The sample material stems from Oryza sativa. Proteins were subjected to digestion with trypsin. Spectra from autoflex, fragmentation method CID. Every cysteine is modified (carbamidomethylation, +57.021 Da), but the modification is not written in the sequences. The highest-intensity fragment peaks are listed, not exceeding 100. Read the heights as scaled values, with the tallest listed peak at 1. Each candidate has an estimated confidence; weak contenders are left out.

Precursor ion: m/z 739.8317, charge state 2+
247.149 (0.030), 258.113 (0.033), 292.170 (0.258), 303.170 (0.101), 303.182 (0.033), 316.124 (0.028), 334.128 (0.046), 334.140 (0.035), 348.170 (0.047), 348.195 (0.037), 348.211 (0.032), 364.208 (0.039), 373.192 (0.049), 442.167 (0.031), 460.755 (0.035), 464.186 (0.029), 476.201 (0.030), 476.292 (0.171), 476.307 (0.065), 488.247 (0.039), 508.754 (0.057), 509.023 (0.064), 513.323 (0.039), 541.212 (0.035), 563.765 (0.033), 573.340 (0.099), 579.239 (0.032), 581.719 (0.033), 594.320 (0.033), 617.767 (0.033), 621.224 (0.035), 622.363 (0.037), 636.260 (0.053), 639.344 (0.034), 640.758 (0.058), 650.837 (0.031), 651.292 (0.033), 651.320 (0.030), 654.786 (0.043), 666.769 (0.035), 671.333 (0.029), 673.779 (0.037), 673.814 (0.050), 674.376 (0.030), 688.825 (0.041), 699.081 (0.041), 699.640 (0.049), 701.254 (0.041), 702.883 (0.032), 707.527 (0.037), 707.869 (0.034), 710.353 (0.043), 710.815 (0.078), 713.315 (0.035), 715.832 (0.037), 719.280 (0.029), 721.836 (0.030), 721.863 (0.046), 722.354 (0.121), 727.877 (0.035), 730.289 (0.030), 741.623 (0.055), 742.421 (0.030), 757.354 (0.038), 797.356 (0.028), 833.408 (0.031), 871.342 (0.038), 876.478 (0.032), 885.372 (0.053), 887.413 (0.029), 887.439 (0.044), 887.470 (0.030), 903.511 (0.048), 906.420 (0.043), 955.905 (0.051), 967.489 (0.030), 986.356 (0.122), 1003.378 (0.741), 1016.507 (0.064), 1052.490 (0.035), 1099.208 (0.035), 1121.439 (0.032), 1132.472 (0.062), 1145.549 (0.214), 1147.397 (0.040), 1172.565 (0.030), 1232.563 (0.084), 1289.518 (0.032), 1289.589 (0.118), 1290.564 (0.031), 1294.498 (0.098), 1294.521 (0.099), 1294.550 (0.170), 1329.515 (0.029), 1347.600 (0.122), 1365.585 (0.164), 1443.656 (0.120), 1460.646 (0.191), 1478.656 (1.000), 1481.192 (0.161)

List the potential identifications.
IAYKPPGCEESGGN
Confidence: high
Also possible: none found

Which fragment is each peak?
316.124 y4-H2O | 334.140 y4 | 348.195 b3 | 364.208 b7++ | 476.292 b4 | 508.754 b9++ | 541.212 int(PPGCE) | 573.340 b5 | 673.814 b13++ | 887.439 b8 | 986.356 y10-NH3 | 1003.378 y10 | 1016.507 b9 | 1145.549 b10 | 1232.563 b11 | 1289.589 b12 | 1294.550 y12 | 1347.600 y13-H2O | 1365.585 y13